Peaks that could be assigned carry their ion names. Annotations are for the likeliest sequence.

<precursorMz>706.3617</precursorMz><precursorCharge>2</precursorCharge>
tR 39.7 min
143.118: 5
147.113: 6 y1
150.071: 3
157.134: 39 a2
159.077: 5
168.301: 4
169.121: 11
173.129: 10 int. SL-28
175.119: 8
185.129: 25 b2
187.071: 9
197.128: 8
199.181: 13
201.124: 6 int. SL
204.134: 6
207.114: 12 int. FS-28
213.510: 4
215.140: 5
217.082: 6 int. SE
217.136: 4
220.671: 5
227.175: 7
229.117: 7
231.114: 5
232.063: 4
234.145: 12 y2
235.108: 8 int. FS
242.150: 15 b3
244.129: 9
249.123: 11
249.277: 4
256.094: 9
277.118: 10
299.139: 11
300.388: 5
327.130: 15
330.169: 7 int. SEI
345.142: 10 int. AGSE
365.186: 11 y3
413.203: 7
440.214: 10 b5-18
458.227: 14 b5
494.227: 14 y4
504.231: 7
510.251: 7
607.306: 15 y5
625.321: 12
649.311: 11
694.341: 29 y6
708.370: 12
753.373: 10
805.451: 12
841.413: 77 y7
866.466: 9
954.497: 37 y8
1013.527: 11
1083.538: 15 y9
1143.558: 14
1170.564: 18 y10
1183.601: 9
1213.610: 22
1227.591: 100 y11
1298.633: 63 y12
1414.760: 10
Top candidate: IAGSEIFSLEMSK
Reliability: 0.99
Alternatives: none
Mods: none; Precursor mass error: +1.7 ppm; Explained intensity: 62%; Bond coverage: 12 of 12; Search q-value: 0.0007; Order not shown by the fragments: none

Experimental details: Sample organism: Arabidopsis thaliana. The study maps the protein interaction landscape of the plant SnRK1 kinase complex in Arabidopsis. This part holds affinity purification–mass spectrometry runs of GSrhino-tagged SnRK1 subunits and interactors, expressed in cell cultures or seedlings, with some experiments using DSP cross-linking or digitonin. Cleavage enzyme: trypsin.